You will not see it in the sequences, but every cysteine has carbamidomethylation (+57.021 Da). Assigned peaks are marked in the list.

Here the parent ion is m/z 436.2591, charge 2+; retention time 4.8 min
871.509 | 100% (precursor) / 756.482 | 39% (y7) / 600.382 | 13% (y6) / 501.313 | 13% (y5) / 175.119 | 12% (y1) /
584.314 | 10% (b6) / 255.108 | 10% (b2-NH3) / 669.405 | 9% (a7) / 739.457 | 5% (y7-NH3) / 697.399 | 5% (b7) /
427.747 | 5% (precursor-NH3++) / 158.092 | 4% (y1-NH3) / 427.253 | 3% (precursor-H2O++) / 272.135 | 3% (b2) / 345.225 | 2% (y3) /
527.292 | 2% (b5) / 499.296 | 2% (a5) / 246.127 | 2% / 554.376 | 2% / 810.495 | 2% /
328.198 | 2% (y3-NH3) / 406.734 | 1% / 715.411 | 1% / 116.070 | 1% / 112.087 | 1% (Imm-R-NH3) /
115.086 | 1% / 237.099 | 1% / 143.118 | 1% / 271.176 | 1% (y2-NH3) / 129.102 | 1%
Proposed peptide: DRVGVGIR
Match confidence: confident
Chemical formula: C36H66N14O11
Theoretical neutral mass: 870.5035 Da
Precursor error: +0.1 ppm
Explained intensity: 95%
Bond coverage: 6 of 7
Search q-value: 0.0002

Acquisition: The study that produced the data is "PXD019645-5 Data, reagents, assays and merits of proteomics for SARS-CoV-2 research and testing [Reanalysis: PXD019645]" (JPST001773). For digestion, trypsin was used. Run on Orbitrap Fusion Lumos.